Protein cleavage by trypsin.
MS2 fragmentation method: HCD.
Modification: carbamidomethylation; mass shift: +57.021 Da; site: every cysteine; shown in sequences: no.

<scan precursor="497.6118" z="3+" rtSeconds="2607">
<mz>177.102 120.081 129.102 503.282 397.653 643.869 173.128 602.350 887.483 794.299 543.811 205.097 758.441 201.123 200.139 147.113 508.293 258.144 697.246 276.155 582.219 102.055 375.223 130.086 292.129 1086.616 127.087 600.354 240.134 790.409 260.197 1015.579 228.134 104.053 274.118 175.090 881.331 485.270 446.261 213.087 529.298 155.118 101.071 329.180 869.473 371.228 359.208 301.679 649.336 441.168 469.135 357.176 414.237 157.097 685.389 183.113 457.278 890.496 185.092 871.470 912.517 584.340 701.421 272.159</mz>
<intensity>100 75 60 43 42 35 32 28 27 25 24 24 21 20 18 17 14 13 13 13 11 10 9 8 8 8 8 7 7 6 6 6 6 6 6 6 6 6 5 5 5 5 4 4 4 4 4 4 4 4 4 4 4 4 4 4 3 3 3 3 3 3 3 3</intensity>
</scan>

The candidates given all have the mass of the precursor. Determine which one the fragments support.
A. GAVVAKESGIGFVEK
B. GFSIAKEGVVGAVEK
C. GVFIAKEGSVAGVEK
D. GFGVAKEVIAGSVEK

GFSIAKEGVVGAVEK (B). Series b and y, matched ions: 6 for A, 19 for B, 7 for C and 5 for D.

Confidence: confident, 99%
Fragment annotation:
m/z 147.113: y1
m/z 276.155: y2
m/z 375.223: y3
m/z 446.261: y4
m/z 503.282: y5
m/z 602.350: y6
m/z 301.679: y6++
m/z 701.421: y7
m/z 758.441: y8
m/z 887.483: y9
m/z 1015.579: y10
m/z 508.293: y10++
m/z 1086.616: y11
m/z 543.811: y11++
m/z 600.354: y12++
m/z 643.869: y13++
m/z 205.097: b2
m/z 292.129: b3
m/z 790.409: b8
m/z 129.102: y1-H2O
m/z 130.086: y1-NH3
m/z 258.144: y2-H2O
m/z 485.270: y5-H2O
m/z 584.340: y6-H2O
m/z 869.473: y9-H2O
m/z 274.118: b3-H2O
m/z 871.470: b9-H2O
m/z 177.102: a2
m/z 157.097: int. GV
m/z 173.128: int. SI-CO
m/z 183.113: int. SI-H2O
m/z 200.139: int. AK
m/z 201.123: int. SI
m/z 228.134: int. VGA
m/z 272.159: int. SIA
m/z 329.180: int. AKE
m/z 357.176: int. GAVE
m/z 414.237: int. KEGV
m/z 102.055: Imm-E
m/z 120.081: Imm-F